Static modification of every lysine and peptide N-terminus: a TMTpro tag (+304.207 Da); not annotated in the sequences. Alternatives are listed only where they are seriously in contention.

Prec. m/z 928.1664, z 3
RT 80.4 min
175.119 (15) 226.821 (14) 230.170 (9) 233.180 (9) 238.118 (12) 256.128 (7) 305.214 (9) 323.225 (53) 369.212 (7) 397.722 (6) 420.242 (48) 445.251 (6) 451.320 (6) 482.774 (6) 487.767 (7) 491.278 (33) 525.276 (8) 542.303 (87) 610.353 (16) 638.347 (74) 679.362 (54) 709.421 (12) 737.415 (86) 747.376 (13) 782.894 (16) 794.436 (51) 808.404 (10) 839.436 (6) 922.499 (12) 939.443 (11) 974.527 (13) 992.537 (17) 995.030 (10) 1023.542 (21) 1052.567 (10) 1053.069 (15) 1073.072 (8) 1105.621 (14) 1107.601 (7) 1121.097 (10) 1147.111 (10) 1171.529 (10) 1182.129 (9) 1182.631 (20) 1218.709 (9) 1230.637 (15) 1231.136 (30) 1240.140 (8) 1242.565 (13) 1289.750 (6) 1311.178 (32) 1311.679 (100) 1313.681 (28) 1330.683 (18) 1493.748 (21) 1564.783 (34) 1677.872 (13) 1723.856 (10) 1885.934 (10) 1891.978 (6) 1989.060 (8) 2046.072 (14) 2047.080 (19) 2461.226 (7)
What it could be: no reliable match
Measured neutral mass: 2781.477 Da

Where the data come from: Digestion of the proteins employed trypsin. Instrument used: Orbitrap Fusion Lumos.